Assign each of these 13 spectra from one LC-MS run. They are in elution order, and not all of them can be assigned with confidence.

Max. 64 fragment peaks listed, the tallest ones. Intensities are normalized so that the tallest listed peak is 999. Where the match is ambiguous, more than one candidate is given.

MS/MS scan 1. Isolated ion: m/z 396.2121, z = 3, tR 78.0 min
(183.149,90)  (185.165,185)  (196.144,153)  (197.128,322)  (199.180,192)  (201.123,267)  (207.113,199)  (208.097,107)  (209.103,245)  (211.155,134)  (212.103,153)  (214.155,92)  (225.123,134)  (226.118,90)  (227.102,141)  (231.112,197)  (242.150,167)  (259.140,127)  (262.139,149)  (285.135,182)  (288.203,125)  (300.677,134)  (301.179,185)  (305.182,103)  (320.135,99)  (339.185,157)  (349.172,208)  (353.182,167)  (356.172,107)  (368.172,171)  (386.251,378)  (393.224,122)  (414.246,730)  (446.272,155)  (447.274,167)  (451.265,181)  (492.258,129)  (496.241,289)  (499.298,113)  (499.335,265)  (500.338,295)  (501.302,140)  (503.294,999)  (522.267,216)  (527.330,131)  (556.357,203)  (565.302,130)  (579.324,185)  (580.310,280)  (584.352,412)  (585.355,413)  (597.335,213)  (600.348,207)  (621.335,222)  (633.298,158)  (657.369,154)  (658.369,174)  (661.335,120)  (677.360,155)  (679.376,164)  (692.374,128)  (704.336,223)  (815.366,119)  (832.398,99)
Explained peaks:
mz,ion
214.155,a2
225.123,b2-NH3
242.150,b2
262.139,y2
349.172,y3
496.241,y4
633.298,y5
704.336,y6
815.366,y7-NH3
832.398,y7
Peptide candidates:
1. LQLQAHFSDK (fairly confident, 90%)
Mods: none; Taxon: Chlorobaculum tepidum; Precursor neutral mass: 1185.614 Da
Another precursor seems to contribute: RVSALGPGGLTR, charge 3, m/z 395.24; its peaks: b4 414.246, y4 446.272, y5 503.294, b5 527.330, b6 584.352, y6 600.348, y7 657.369

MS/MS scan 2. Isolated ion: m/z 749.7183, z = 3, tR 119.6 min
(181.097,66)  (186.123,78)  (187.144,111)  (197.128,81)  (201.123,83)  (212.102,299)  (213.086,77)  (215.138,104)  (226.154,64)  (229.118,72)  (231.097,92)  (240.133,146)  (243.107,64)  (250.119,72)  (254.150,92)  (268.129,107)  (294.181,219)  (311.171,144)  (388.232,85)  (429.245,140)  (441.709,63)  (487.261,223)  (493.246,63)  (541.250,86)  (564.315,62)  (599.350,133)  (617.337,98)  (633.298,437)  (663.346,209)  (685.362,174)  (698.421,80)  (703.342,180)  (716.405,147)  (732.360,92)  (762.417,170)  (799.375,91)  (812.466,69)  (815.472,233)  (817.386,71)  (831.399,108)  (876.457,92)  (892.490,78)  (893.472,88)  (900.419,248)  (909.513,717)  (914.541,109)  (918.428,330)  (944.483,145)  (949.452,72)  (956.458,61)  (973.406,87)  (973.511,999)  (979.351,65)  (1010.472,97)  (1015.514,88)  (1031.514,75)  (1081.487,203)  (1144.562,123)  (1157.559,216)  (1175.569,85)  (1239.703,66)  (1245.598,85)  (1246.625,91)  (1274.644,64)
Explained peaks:
mz,ion
243.107,int(NGA)
311.171,int(VPN)
429.245,y4-CH4SO
487.261,y9(2+)
493.246,y4
599.350,y6-CH4SO
633.298,b6
663.346,y6
698.421,y7-CH4SO
762.417,y7
799.375,b8-H2O
812.466,y8-CH4SO
817.386,b8
876.457,y8
900.419,b9-H2O
909.513,y9-CH4SO
918.428,b9
973.511,y9
1031.514,b10
1157.559,b12-H2O
1175.569,b12
1274.644,b13
Peptide candidates:
1. KNGAFDPSTIGSVPNVGLM[Oxidation]AQK (fairly confident, 90%)
Mods: oxidation on M19; Taxon: Chlorobaculum tepidum; Precursor neutral mass: 2246.133 Da
Another precursor seems to contribute: SATPDLVVVGNAISR, charge 2, m/z 749.91; its peaks: y6 617.337, y7 716.405, y8 815.472, y9 914.541, y12 1239.703

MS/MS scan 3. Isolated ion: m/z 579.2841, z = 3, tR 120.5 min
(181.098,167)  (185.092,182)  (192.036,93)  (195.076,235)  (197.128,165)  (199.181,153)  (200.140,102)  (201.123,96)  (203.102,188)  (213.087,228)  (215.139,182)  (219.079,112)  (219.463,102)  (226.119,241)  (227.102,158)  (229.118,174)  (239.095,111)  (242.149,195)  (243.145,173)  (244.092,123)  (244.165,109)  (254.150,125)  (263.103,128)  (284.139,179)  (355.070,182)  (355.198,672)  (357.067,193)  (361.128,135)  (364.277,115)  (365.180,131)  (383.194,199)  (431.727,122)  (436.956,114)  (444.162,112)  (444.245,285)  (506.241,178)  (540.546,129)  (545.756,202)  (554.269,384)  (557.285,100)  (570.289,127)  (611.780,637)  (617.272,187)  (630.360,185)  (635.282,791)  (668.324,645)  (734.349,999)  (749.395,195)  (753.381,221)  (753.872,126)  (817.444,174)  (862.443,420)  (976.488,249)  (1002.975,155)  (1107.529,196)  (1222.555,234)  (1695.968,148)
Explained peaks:
mz,ion
201.123,int(ID-CO)
203.102,a2
213.087,b2-H2O
229.118,int(ID)
243.145,int(NK)
383.194,b4-H2O
431.727,y7(2+)
506.241,y4
545.756,y9-NH3(2+)
554.269,y9(2+)
611.780,y10(2+)
617.272,y5-H2O
635.282,y5
668.324,y11(2+)
734.349,y6
753.381,y13(2+)
862.443,y7
976.488,y8
1107.529,y9
1222.555,y10
Peptide candidates:
1. ETGIIDMNKVEEMAR (confident, 99%)
Mods: none; Taxon: Chlorobaculum tepidum; Precursor neutral mass: 1734.830 Da

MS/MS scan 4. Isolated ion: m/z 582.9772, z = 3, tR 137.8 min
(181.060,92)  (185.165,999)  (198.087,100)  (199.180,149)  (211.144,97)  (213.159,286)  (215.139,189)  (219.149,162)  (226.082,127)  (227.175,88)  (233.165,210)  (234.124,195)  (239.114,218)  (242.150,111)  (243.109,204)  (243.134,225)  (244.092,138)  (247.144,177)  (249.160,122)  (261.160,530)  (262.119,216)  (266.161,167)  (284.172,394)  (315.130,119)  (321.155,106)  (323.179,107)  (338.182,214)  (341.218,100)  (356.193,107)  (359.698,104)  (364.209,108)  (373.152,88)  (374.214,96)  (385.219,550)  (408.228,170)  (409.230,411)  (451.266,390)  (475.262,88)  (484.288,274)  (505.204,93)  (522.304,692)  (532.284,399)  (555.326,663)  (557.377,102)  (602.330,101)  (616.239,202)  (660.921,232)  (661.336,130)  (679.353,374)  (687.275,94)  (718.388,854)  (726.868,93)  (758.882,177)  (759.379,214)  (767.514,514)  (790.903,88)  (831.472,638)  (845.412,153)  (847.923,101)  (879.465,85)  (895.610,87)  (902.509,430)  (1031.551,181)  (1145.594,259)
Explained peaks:
mz,ion
185.165,a2
213.159,b2
226.082,int(NE-H2O)
234.124,int(NF-CO)
239.114,int(TH)
242.150,int(LQ)
243.109,int(QN)
244.092,int(NE)
262.119,int(NF)
266.161,y2-H2O
284.172,y2
315.130,int(NEA)
338.182,int(VTH)
341.218,b3
356.193,int(LQN)
359.698,y6(2+)
385.219,y3
484.288,y4
505.204,int(NFNE)
555.326,y5
602.330,b5
718.388,y6
758.882,y13-H2O(2+)
759.379,y13-NH3(2+)
831.472,y7
845.412,b7
902.509,y8
1031.551,y9
1145.594,y10
Peptide candidates:
1. VLQNFNEALYAVTHK (confident, 99%)
Mods: none; Taxon: Chlorobaculum tepidum; Precursor neutral mass: 1745.910 Da

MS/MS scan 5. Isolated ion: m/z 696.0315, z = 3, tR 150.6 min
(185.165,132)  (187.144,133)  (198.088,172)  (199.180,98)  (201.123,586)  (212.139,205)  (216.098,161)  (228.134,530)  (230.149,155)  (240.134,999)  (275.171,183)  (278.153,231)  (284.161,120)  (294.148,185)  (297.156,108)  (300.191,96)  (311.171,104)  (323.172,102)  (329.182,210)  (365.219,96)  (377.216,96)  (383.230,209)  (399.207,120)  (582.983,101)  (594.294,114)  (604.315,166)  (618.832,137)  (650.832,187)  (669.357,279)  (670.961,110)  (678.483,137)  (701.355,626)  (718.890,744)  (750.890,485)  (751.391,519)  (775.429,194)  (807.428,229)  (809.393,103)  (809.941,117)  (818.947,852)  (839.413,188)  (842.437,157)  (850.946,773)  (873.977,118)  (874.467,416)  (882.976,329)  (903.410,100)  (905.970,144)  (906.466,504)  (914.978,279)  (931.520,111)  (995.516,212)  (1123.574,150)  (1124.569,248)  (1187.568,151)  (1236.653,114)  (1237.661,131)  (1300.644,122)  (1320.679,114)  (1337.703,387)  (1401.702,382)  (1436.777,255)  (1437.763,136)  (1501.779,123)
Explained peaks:
mz,ion
230.149,a3
240.134,b3-H2O
278.153,y2
300.191,int(SIV)
311.171,int(TVQ-H2O)
329.182,int(TVQ)
594.294,y9(2+)
618.832,y10-CH4SO(2+)
650.832,y10(2+)
669.357,y11-CH4SO(2+)
701.355,y11(2+)
718.890,y12-CH4SO(2+)
750.890,y12(2+)
751.391,y12(2+) isotope
775.429,y13-CH4SO(2+)
807.428,y13(2+)
818.947,y14-CH4SO(2+)
839.413,y7-CH4SO
842.437,y14-NH3(2+)
850.946,y14(2+)
882.976,y15-CH4SO(2+)
903.410,y7
905.970,y15-H2O(2+)
906.466,y15-NH3(2+)
914.978,y15(2+)
995.516,y8-CH4SO
1123.574,y9-CH4SO
1187.568,y9
1236.653,y10-CH4SO
1237.661,y10-CH4SO isotope
1300.644,y10
1337.703,y11-CH4SO
1401.702,y11
1436.777,y12-CH4SO
Peptide candidates:
1. GTVQSIVTIQRPFSM[Oxidation]FMK (tentative, 55%)
2. GTVQSIVTIQRPFSMFM[Oxidation]K (tentative, 45%)
Positional isomers that this scan does not fully resolve.
Taxon: Chlorobaculum tepidum; Precursor neutral mass: 2085.073 Da

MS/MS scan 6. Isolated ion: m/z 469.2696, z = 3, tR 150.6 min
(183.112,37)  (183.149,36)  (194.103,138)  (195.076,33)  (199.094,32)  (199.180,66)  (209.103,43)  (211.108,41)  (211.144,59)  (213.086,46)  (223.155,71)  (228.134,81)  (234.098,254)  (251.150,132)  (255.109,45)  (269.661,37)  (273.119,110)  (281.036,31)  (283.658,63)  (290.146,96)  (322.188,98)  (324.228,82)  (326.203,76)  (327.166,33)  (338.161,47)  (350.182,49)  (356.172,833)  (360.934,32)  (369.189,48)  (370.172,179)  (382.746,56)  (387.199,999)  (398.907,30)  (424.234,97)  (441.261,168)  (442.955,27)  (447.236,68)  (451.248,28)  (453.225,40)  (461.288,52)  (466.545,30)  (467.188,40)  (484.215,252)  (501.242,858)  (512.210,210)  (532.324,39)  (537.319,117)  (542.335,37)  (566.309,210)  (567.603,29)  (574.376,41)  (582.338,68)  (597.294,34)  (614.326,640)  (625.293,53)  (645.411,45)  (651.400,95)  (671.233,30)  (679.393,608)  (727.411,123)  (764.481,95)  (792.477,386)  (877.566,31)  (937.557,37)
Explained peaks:
mz,ion
183.149,int(LP-CO)
194.103,y3(2+)
209.103,int(AH)
211.144,int(LP)
213.086,int(PD)
223.155,int(HL-CO)
228.134,int(LN)
251.150,int(HL)
273.119,y2-NH3
283.658,b5(2+)
290.146,y2
322.188,int(AHL)
324.228,int(LPL)
338.161,b3-H2O
356.172,b3
369.189,y3-H2O
370.172,y3-NH3
387.199,y3
451.248,b4-H2O
461.288,int(HLPL)
484.215,y4-NH3
501.242,y4
566.309,b5
597.294,y5-NH3
614.326,y5
651.400,a6
679.393,b6
727.411,y6
764.481,a7
792.477,b7
Peptide candidates:
1. FAHLPLLLNPDR (confident, 99%)
Mods: none; Taxon: Chlorobaculum tepidum; Precursor neutral mass: 1404.787 Da

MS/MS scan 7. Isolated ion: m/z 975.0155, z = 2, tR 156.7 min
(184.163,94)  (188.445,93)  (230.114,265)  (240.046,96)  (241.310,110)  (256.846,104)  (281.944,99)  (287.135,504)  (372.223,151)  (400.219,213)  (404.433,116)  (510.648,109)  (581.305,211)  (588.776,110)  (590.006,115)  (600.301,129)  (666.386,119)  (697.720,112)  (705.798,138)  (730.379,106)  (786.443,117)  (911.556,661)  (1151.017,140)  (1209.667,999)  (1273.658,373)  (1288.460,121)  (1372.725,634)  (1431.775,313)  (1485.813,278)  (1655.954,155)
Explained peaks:
mz,ion
230.114,b2
287.135,b3
372.223,a4
400.219,b4
1209.667,y11-CH4SO
1273.658,y11
1372.725,y12-CH4SO
1485.813,y13-CH4SO
Peptide candidates:
1. TQGIIYPVMM[Oxidation]ATPELIR (tentative, 50%)
2. TQGIIYPVM[Oxidation]MATPELIR (tentative, 40%)
Positional isomers that this scan does not fully resolve.
Taxon: Chlorobaculum tepidum; Precursor neutral mass: 1948.016 Da

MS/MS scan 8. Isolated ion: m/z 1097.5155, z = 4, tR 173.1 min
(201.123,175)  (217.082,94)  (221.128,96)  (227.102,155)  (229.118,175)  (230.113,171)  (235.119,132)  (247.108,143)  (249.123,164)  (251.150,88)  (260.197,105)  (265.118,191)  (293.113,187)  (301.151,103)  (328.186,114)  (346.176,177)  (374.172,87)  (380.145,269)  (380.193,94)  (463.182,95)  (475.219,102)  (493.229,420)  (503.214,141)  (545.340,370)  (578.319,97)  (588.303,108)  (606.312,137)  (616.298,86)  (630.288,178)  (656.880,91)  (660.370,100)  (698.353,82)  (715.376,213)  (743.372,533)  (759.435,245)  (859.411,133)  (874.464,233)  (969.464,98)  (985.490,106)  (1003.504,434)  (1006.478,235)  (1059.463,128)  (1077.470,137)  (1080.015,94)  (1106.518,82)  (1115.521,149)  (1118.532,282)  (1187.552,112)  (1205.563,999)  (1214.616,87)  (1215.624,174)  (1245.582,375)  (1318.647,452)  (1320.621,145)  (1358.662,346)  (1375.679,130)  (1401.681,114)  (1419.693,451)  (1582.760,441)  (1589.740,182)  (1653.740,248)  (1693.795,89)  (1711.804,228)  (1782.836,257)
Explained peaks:
mz,ion
201.123,b2
217.082,int(SE)
221.128,int(TF-CO)
227.102,int(PE)
230.113,int(TQ)
235.119,int(HP)
247.108,int(YT-H2O)
249.123,int(TF)
251.150,int(IH)
260.197,y2
265.118,int(YT)
293.113,int(YE)
301.151,int(TQA)
346.176,b3-H2O
374.172,int(PEF)
380.145,int(SYE)
380.193,int(EIH)
475.219,b4-H2O
493.229,b4
503.214,int(PEFE)
545.340,y4
578.319,a5
588.303,b5-H2O
606.312,b5
616.298,int(PEFEL)
660.370,y5
715.376,a6
743.372,b6
759.435,y6
874.464,y7
969.464,b8
985.490,y8-H2O
1003.504,y8
1006.478,y17(2+)
1080.015,y18(2+)
1106.518,b18-NH3(2+)
1118.532,y9
1187.552,y10-H2O
1205.563,y10
1245.582,b10
1318.647,y11
1358.662,b11
1401.681,y12-H2O
1419.693,y12
1582.760,y13
1693.795,y14-H2O
1711.804,y14
1782.836,y15
Peptide candidates:
1. ISYEIHPEFELKDFSEYTFTQAEYTISDEDVDREIK (confident, 99%)
Mods: none; Taxon: Chlorobaculum tepidum; Precursor neutral mass: 4386.033 Da

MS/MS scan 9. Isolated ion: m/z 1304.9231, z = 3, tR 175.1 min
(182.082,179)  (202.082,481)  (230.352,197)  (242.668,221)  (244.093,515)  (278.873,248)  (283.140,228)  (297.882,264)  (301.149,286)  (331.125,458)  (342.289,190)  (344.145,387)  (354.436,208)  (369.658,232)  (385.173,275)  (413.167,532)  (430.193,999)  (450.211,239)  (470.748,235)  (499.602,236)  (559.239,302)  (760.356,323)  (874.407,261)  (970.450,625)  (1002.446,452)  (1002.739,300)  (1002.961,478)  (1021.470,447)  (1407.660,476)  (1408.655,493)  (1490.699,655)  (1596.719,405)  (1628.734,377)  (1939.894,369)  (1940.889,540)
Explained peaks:
mz,ion
283.140,b3-H2O
301.149,b3
331.125,int(SNE)
344.145,int(LDD)
413.167,b4-NH3
430.193,b4
450.211,int(PGSAH)
760.356,y6
874.407,y7
970.450,y18-CH4SO(2+)
1002.446,y18(2+)
1021.470,y8
1407.660,y12
1408.655,y12 isotope
1939.894,y18-CH4SO
1940.889,y18-CH4SO isotope
Peptide candidates:
1. VSNEVEFFTALDDLAEEPGSAHM[Oxidation]GSLEFNSATYYR (tentative, 60%)
Precursor neutral mass: 3911.747 Da

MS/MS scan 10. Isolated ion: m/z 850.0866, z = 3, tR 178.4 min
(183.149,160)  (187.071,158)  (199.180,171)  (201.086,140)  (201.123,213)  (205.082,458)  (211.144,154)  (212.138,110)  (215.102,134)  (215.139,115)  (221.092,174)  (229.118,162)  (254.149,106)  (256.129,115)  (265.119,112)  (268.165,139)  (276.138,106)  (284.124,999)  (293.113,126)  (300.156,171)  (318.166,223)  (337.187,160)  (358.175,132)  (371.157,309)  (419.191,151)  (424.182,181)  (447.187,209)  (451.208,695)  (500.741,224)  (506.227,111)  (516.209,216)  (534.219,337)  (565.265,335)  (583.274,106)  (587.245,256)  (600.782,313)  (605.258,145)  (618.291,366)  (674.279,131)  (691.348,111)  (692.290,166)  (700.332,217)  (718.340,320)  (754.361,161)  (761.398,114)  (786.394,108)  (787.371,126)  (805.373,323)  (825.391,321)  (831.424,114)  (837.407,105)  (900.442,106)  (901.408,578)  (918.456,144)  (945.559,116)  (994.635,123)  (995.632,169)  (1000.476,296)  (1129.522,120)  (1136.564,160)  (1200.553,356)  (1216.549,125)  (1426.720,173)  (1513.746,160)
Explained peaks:
mz,ion
187.071,y2-H2O
205.082,y2
212.138,b2-CH4SO
256.129,int(SPA)
276.138,b2
284.124,int(PAD)
300.156,y3-H2O
318.166,y3
358.175,b6(2+)
371.157,int(SPAD)
447.187,int(PADY)
451.208,b8(2+)
500.741,b9(2+)
534.219,int(PADYS)
565.265,b10(2+)
583.274,int(PADVEA)
600.782,b11(2+)
605.258,int(PADYSA)
618.291,b5
837.407,b8-CH4SO
901.408,b8
1000.476,b9
1129.522,b10
1136.564,b11-CH4SO
1200.553,b11
1426.720,b13
1513.746,b14
Peptide candidates:
1. M[Oxidation]KLDNPADVEALLSPADYSALIGE (confident, 99%)
Mods: oxidation on M1; Taxon: Chlorobaculum tepidum; Precursor neutral mass: 2547.238 Da

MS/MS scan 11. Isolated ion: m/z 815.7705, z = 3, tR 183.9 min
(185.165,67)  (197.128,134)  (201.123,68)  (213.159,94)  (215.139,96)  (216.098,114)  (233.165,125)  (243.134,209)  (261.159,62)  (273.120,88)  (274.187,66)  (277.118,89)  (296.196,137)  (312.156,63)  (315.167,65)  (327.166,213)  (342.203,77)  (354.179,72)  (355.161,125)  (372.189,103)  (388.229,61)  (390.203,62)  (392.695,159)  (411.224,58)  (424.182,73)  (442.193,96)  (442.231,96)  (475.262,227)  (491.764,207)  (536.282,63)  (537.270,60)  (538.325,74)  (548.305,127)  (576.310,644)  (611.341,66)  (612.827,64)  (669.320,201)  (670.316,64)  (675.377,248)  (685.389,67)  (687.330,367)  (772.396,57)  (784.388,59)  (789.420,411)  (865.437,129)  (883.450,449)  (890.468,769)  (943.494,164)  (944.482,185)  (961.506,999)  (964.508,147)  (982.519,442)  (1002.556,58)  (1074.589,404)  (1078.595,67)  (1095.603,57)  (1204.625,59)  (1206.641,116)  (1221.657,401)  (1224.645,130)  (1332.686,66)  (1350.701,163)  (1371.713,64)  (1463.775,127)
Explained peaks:
mz,ion
185.165,int(VI-CO)
197.128,int(PV)
201.123,int(SL)
213.159,int(VI)
215.139,int(IE-CO)
216.098,b2
233.165,int(FI-CO)
243.134,int(IE)
261.159,int(FI)
273.120,b3
274.187,y2
277.118,int(EF)
296.196,int(PVV)
312.156,int(DPV)
315.167,int(TNV)
342.203,int(VIE)
354.179,b4-H2O
355.161,b4-NH3
372.189,b4
388.229,y3
390.203,int(IEF)
411.224,int(DPVV)
442.193,b5-NH3
475.262,y4
538.325,int(PVVIE)
576.310,y5
669.320,b7-H2O
675.377,y6
685.389,int(PVVIEF)
687.330,b7
772.396,y7-NH3
784.388,b8
789.420,y7
865.437,b9-H2O
883.450,b9
890.468,y8
943.494,y9-H2O
944.482,y9-NH3
961.506,y9
964.508,b10-H2O
982.519,b10
1074.589,y10
1095.603,b11
1204.625,y11-NH3
1206.641,b12-H2O
1221.657,y11
1224.645,b12
1332.686,y12-H2O
1350.701,y12
1371.713,b13
1463.775,y13
Peptide candidates:
1. QSGVSLDPVVIEFIATNVTSNVR (confident, 99%)
Mods: none; Taxon: Chlorobaculum tepidum; Precursor neutral mass: 2444.290 Da

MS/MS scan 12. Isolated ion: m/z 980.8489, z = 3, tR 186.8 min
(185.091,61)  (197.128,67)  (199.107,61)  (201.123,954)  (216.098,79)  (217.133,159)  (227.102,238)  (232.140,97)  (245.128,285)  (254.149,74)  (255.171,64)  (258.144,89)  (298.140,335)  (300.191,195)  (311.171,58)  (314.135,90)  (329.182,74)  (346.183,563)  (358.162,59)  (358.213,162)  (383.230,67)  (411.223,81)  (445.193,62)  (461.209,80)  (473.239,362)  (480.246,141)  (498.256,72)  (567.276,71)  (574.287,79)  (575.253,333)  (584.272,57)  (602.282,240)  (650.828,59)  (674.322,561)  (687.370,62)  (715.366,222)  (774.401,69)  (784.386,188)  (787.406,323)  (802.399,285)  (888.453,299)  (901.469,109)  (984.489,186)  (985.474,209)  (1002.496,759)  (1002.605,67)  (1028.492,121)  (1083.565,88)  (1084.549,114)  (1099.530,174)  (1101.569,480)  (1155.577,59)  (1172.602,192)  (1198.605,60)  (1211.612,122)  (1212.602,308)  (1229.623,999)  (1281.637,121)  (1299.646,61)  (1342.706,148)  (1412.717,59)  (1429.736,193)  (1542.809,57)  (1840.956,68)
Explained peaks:
mz,ion
185.091,int(SP)
197.128,int(VP)
199.107,int(PE-CO)
201.123,b2
216.098,int(NT)
217.133,int(PF-CO)
227.102,int(PE)
232.140,y2
245.128,int(PF)
258.144,int(SIG)
298.140,int(PEA)
300.191,b3
311.171,int(NTI-H2O)
314.135,int(SPE)
329.182,int(NTI)
346.183,y3
358.162,int(LDE)
358.213,int(PFL)
411.223,int(PEAL)
445.193,int(DELS)
461.209,y4
473.239,int(PFLD)
498.256,int(PEALS)
575.253,y5
602.282,int(PFLDE)
674.322,y6
715.366,y14(2+)
787.406,y7
888.453,y8
901.469,b8
984.489,y9-H2O
985.474,y9-NH3
1002.496,y9
1083.565,b10-H2O
1155.577,y11-NH3
1172.602,y11
1211.612,y12-H2O
1212.602,y12-NH3
1229.623,y12
1342.706,y13
1412.717,y14-NH3
1429.736,y14
1542.809,y15
Peptide candidates:
1. TVVPFLDELSPEALSIGAVNTIVNDNGR (confident, 99%)
Mods: none; Taxon: Chlorobaculum tepidum; Precursor neutral mass: 2939.525 Da

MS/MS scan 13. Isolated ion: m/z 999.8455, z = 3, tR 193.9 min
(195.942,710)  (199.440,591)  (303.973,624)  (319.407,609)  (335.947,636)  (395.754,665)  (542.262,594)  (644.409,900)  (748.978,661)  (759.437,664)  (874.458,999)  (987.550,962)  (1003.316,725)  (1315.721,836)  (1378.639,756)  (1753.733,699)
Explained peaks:
mz,ion
644.409,y6
759.437,y7
874.458,y8
987.550,y9
1315.721,y12
Peptide candidates:
1. VFRENYEADTTSVAVQSIIDDILSGVR (tentative, 60%)
Precursor neutral mass: 2996.515 Da

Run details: Sample organism: Chlorobaculum tepidum TLS. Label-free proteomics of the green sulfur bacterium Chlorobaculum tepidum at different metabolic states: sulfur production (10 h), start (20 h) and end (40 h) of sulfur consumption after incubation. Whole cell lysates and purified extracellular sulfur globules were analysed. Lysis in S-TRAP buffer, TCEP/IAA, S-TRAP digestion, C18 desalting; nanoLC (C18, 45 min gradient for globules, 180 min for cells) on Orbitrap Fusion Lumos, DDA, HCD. Recorded for this sample: material: whole cell lysate; time: 40 hours post incubation. Proteins were cut into peptides with trypsin. Fragmented by HCD.